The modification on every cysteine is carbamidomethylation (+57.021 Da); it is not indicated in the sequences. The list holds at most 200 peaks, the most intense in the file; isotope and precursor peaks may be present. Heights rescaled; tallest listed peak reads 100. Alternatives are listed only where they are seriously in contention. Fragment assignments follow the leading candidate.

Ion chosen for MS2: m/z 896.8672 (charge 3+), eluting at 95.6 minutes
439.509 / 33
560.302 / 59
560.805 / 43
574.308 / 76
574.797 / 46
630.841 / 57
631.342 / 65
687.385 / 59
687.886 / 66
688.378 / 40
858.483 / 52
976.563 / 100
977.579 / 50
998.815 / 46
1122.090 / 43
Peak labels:
574.308  b9++
630.841  b10++
631.342  b10++ iso1
687.385  b11++
687.886  b11++ iso1
976.563  y10
Peptide candidates:
#1 YLDQFRNPLILLLLGSSVVSVLTK 60%

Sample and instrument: The specimen is from Mus musculus. The study asks how glucose availability shapes the cargo of extracellular vesicles released by gastric cancer cells. GAN-KP mouse gastric cancer cells were cultured in normal glucose, high glucose or long-term high glucose (a model of chronic diabetes), and EVs from the conditioned media were profiled by proteomics and transcriptomics. Conditions of this sample: strain: GAN-KP gastric cancer cells; material: extracellular vesicles from conditioned medium. The digest was prepared with trypsin. The instrument was Q Exactive.